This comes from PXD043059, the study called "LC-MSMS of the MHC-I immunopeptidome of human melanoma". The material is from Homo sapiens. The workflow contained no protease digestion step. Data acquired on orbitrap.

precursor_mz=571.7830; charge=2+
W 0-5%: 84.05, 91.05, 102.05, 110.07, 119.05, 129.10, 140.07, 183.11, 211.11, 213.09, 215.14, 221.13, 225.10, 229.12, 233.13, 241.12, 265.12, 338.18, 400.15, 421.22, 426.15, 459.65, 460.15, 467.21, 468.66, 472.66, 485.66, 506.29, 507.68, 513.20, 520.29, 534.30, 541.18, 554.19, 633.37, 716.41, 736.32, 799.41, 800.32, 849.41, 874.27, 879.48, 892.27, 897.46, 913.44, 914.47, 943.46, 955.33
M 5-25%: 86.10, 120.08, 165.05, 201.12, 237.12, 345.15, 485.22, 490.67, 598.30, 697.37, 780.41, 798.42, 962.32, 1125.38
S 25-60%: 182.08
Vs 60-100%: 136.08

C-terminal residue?
Tyrosine [Y].

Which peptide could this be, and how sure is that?
M[Oxidation]ISHIVTYY (0.99)

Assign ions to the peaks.
136.08 imm Y, 182.08 y1, 780.41 b7-H2O, 86.10 imm L/I, 598.30 b5, 201.12 int(IS), 237.12 int(TY-CO), 485.22 b4, 697.37 b6, 798.42 b7, 345.15 y2, 183.11 int(IS-H2O), 265.12 int(TY), 534.30 b5-CH4SO, 467.21 b4-H2O, 338.18 int(ISH), 233.13 a2, 225.10 int(SH), 110.07 imm H, 943.46 b8-H2O, 633.37 b6-CH4SO, 421.22 b4-CH4SO

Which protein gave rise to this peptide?
Cytochrome c oxidase subunit 1 (MT-CO1, P00395), residues 253 to 261.